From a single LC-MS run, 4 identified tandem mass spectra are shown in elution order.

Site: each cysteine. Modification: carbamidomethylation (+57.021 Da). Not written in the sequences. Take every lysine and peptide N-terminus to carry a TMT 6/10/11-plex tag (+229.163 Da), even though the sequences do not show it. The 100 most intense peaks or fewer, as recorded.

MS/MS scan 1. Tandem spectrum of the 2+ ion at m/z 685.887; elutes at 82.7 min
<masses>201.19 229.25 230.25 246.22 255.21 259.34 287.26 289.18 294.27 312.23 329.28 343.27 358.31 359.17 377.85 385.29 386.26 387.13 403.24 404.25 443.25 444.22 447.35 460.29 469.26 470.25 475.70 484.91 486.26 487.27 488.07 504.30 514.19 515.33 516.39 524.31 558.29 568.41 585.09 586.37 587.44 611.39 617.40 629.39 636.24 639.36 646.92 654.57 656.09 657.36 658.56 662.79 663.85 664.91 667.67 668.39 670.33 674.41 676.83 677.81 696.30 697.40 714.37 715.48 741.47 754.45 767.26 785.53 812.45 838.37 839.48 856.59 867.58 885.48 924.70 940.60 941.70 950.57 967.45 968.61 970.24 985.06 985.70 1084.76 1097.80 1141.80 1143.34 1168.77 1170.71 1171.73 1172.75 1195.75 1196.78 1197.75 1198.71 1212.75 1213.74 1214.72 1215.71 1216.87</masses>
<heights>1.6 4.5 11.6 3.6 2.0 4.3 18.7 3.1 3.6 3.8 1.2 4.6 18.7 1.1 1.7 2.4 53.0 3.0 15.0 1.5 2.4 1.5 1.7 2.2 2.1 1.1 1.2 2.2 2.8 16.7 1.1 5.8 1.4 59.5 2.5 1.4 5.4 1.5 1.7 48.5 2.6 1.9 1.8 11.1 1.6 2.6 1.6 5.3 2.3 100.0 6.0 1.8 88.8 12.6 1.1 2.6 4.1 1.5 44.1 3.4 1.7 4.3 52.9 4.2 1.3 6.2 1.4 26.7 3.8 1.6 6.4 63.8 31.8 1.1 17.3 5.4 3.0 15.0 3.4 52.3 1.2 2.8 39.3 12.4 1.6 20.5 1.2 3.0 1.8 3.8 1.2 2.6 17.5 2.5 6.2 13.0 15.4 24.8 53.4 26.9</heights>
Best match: GVEAAPLTPMR
Confidence: 99%
Bonds covered: 9 of 10
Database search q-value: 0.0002
Identified fragments:
403.24 y3
504.30 y4
714.37 y6
785.53 y7
856.59 y8
985.70 y9
1084.76 y10
287.26 b1
386.26 b2
515.33 b3
586.37 b4
657.36 b5
754.45 b6
867.58 b7
968.61 b8
1196.78 b10
289.18 y2-NH3
385.29 y3-H2O
486.26 y4-H2O
697.40 y6-NH3
639.36 b5-H2O
950.57 b8-H2O
259.34 a1
358.31 a2
558.29 a4
629.39 a5
940.60 a8
1168.77 a10
487.27 a3 or y4-NH3
676.83 p-H2O²⁺
387.13 b2 iso1
404.25 y3 iso1
516.39 b3 iso1
587.44 b4 iso1
658.56 b5 iso1
715.48 y6 iso1
1197.75 b10 iso1

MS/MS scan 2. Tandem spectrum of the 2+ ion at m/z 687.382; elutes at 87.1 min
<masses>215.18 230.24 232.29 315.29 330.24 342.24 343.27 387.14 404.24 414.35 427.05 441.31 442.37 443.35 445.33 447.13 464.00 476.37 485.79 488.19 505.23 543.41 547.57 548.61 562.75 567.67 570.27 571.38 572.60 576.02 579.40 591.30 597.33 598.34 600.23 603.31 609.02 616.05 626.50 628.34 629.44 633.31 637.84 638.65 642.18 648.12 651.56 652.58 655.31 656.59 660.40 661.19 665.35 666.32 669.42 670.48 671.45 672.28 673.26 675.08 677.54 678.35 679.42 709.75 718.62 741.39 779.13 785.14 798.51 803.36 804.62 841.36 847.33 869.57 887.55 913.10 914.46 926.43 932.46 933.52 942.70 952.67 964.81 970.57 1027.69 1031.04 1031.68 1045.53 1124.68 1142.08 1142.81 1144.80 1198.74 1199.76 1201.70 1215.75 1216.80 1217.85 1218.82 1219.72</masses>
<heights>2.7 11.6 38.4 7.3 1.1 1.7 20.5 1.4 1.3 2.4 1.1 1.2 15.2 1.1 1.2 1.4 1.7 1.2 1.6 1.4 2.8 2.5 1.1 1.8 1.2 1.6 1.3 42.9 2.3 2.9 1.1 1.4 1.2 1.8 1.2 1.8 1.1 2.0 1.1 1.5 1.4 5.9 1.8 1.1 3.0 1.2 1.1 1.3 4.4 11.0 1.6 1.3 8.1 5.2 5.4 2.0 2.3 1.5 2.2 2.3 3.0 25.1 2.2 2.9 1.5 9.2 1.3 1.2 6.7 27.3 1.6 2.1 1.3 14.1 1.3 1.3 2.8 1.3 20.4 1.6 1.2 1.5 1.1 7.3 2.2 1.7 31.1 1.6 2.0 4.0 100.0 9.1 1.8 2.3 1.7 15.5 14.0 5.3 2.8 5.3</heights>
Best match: LVELGGATGDGR
Confidence: 99%
Bonds covered: 10 of 11
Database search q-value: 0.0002
Identified fragments:
232.29 y2
505.23 y5
633.31 y7
803.36 y9
932.46 y10
1031.68 y11
343.27 b1
442.37 b2
571.38 b3
741.39 b5
798.51 b6
869.57 b7
970.57 b8
1027.69 b9
1142.81 b10
1199.76 b11
215.18 y2-NH3
673.26 y8-NH3
914.46 y10-H2O
1124.68 b10-H2O
315.29 a1
414.35 a2
543.41 a3
656.59 a4
678.35 p-H2O²⁺
443.35 b2 iso1
933.52 y10 iso1

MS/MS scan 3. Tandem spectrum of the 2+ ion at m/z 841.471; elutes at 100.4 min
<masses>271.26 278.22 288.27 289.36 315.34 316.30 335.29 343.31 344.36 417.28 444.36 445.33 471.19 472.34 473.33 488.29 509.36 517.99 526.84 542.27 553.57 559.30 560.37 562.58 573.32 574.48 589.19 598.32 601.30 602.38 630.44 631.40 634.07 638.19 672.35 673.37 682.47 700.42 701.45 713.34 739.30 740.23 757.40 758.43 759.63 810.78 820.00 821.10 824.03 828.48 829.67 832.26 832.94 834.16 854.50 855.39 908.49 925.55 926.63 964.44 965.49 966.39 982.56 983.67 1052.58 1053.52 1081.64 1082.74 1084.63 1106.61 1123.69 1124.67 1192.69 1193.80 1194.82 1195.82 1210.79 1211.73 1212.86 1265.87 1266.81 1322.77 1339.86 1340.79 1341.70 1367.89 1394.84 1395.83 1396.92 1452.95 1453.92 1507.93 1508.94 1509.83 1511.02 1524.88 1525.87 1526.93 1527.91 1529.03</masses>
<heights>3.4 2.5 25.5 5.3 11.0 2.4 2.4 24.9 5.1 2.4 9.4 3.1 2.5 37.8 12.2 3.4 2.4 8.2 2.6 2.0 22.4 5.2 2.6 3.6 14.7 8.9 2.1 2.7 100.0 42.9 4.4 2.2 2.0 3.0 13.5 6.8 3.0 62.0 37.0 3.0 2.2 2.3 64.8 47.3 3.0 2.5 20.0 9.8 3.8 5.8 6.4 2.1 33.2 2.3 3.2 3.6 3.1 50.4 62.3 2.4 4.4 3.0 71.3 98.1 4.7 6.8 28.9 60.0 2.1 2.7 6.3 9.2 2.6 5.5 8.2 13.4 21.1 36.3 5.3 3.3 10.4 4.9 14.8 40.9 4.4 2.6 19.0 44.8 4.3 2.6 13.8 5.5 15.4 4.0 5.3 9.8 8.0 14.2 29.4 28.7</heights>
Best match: LEEVGPPTAAAELR
Confidence: 99%
Bonds covered: 12 of 13
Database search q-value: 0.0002
Identified fragments:
288.27 y2
417.28 y3
488.29 y4
559.30 y5
630.44 y6
828.48 y8
925.55 y9
982.56 y10
1081.64 y11
1210.79 y12
1339.86 y13
343.31 b1
472.34 b2
601.30 b3
700.42 b4
757.40 b5
854.50 b6
1052.58 b8
1123.69 b9
1194.82 b10
1265.87 b11
1394.84 b12
1507.93 b13
271.26 y2-NH3
542.27 y5-NH3
713.34 y7-H2O
908.49 y9-NH3
965.49 y10-NH3
1192.69 y12-H2O
1322.77 y13-NH3
682.47 b4-H2O
315.34 a1
444.36 a2
573.32 a3
672.35 a4
832.94 p-H2O²⁺
473.33 b2 iso1
560.37 y5 iso1
602.38 b3 iso1
631.40 y6 iso1
701.45 b4 iso1
966.39 y10-NH3 iso1

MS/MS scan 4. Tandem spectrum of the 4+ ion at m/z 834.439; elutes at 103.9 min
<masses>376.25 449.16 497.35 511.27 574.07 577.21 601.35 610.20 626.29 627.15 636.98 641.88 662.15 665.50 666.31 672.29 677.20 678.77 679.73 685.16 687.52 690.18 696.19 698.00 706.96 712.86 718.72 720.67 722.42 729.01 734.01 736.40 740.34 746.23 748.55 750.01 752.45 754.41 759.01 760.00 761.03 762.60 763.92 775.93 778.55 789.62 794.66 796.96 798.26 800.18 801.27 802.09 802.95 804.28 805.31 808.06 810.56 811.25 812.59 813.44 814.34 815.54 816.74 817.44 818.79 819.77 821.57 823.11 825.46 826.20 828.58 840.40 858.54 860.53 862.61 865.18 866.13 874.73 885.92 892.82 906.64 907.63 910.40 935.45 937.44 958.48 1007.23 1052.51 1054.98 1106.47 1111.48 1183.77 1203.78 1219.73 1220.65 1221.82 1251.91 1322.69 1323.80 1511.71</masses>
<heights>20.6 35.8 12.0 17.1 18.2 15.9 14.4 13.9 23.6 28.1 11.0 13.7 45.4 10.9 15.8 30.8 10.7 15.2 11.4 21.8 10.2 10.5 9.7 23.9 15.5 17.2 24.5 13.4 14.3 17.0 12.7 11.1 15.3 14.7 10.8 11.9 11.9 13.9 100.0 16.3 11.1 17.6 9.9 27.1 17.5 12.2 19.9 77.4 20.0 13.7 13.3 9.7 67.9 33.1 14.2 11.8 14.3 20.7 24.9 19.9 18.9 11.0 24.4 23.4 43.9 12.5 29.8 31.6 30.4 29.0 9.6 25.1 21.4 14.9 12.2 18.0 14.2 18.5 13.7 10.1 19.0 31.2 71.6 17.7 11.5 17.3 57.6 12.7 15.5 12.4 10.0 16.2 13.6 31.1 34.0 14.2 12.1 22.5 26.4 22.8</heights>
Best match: ATGAAAPAPDQAAPAEGAAPSIPTPVGSTGM(+15.99)K
Confidence: 90%
Bonds covered: 12 of 31
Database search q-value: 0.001
Identified fragments:
376.25 y1
825.46 y6
1219.73 y10
759.01 y13²⁺
858.54 y16²⁺
1007.23 y19²⁺
601.35 b5
672.29 b6
840.40 b8
937.44 b9
1052.51 b10
1322.69 b13
810.56 b16²⁺
874.73 b18²⁺
910.40 b19²⁺
958.48 y18²⁺ or b20²⁺

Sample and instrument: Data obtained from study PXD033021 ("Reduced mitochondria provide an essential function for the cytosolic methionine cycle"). The sample was obtained from Paratrimastix pyriformis. Sample details: material: cells; tmt channels: differential centrifugation subcellular fractions (LOPIT). Protease used: trypsin. MS/MS on Orbitrap Fusion, fragmentation by CID. Fragments were measured at unit resolution, so match them within 0.5 m/z.